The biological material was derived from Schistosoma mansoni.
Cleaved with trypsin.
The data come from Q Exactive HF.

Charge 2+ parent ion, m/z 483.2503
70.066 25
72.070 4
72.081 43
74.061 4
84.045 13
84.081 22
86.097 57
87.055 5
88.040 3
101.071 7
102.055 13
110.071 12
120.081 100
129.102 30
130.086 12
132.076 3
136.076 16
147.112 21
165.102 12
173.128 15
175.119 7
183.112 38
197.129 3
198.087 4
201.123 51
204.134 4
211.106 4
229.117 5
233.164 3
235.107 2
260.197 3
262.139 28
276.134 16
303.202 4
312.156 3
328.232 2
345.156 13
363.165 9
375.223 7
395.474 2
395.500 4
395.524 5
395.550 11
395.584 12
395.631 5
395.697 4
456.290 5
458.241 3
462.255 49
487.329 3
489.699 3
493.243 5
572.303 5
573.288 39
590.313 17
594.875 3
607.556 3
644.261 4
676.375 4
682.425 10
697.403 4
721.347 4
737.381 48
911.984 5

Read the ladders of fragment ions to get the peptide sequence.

For the precursor at m/z 483.2503 in charge state 2+, the neutral mass is 964.486 Da.

y series, read from the C-terminus, beginning at water plus a proton (19.018):
y1 147.112: +128.094 = K
y2 262.139: +115.027 = D
y3 375.223: +113.084 = L/I
y4 462.255: +87.032 = S
y5 590.313: +128.058 = Q
y6 737.381: +147.068 = F
What is left from the last y ion to MH+: 228.11 = a gap that could be D + L/I, or E + V, or M + P

Sequence with mass gaps: <228.11>FQSLDK. Read L as L or I.

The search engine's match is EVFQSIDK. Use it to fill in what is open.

228.11 = EV (calculated 228.111)
The peptide's calculated mass is 964.487 Da.

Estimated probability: 99%
Explained peaks:
* 72.081 = V immonium
* 84.045 = E-18 immonium
* 84.081 = K-17 immonium
* 86.097 = L/I immonium
* 88.040 = D immonium
* 101.071 = Q immonium
* 102.055 = a1
* 120.081 = F immonium
* 129.102 = y1-18
* 130.086 = y1-17
* 147.112 = y1
* 201.123 = a2
* 211.106 = b2-18
* 229.117 = b2
* 262.139 = y2
* 276.134 = int FQ
* 345.156 = int FQS-18
* 363.165 = int FQS
* 375.223 = y3
* 462.255 = y4
* 572.303 = y5-18
* 573.288 = y5-17
* 590.313 = y5
* 737.381 = y6